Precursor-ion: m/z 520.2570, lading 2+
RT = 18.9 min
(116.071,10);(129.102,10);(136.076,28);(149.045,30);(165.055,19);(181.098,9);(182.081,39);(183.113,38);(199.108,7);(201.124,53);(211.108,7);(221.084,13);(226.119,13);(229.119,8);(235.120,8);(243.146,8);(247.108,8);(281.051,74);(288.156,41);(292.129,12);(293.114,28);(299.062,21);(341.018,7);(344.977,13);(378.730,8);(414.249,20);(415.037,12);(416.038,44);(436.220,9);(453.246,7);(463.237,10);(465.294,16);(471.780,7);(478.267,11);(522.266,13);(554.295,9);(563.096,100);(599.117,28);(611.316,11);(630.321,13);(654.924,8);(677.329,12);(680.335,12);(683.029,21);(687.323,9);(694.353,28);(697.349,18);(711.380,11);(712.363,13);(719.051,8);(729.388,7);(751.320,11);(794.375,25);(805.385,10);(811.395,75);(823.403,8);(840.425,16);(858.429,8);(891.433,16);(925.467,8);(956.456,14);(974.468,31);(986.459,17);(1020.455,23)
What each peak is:
mz,ion
182.081,y1
697.349,y6
811.395,y7
229.119,b2
858.429,b8
292.129,y2-H2O
293.114,y2-NH3
794.375,y7-NH3
211.108,b2-H2O
453.246,b4-H2O
554.295,b5-H2O
611.316,b6-H2O
712.363,b7-H2O
840.425,b8-H2O
201.124,a2
136.076,imm(Y)
Peptide call: EVNKTGTQY
Est. probability: 90%
Share of listed intensity explained: 29% | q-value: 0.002 | Protein: Serpin B6 (SERPINB6, P35237) | Species: Homo sapiens | Stretches of unproven order: E1-V2, K4-Q8
Probably co-isolated: M[Oxidation]PNGTPHPTA [z=2] - y3 288.156, y5 522.266, y7 680.335, b7 751.320, y9 891.433

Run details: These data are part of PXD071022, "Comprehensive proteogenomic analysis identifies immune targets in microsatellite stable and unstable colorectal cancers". The sample comes from Homo sapiens. Sample details: material: primary tumor tissue (colon); clinical group: colorectal adenocarcinoma; extract: HLA class I peptides (W6/32 immunoprecipitation). Digestion: none; peptides measured without protease treatment. Acquired on Orbitrap Ascend.